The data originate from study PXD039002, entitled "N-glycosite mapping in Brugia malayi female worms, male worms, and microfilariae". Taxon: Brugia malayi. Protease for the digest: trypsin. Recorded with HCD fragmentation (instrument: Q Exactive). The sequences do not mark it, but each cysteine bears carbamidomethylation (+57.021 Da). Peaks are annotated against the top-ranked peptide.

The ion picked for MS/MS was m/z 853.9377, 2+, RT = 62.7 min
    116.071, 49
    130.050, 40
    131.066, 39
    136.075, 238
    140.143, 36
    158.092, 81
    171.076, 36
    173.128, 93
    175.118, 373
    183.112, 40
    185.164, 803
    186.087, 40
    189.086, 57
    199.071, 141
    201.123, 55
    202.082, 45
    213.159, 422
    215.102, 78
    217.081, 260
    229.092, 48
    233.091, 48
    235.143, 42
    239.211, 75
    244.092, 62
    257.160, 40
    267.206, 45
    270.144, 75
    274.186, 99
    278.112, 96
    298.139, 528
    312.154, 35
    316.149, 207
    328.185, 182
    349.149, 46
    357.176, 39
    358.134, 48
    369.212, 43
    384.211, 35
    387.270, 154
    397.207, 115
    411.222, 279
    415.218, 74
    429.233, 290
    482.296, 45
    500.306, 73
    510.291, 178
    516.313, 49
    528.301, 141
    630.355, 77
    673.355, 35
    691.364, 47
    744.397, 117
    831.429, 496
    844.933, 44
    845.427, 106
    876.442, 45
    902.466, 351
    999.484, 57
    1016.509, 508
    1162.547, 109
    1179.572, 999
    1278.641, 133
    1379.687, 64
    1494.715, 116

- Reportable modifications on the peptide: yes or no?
  Negative.

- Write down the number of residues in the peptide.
  Residues: 15.

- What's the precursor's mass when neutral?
  It is 1705.861 Da, since (m/z − 1.00728) × 2 gives that value.

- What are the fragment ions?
  immonium Y at 136.08 | y1-NH3 at 158.09 | internal TV-CO at 173.13 | y1 at 175.12 | internal TV-H2O at 183.11 | a2 at 185.16 | internal NA at 186.09 | internal DT-CO at 189.09 | internal DT-H2O at 199.07 | internal TV at 201.12 | internal SN at 202.08 | b2 at 213.16 | internal VD at 215.10 | internal DT at 217.08 | internal NN at 229.09 | internal NE at 244.09 | y2-NH3 at 257.16 | y2 at 274.19 | internal YN at 278.11 | internal VDT-H2O at 298.14 | internal VDT at 316.15 | b3 at 328.19 | internal YNA at 349.15 | internal NEL at 357.18 | internal NNE at 358.13 | y3 at 387.27 | b4-H2O at 411.22 | internal VDTV at 415.22 | b4 at 429.23 | a5 at 500.31 | b5-H2O at 510.29 | y4 at 516.31 | b5 at 528.30 | y5 at 630.36 | b6-H2O at 673.36 | b6 at 691.36 | y6 at 744.40 | y7 at 831.43 | precursor-H2O++ at 844.93 | precursor-NH3++ at 845.43 | b8 at 876.44 | y8 at 902.47 | y9-NH3 at 999.48 | y9 at 1016.51 | y10-NH3 at 1162.55 | y10 at 1179.57 | y11 at 1278.64 | y12 at 1379.69 | y13 at 1494.72

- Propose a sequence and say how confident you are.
    IVDTVYNASNNELVR 0.99

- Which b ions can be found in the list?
  b2, b3, b4, b5, b6 and b8.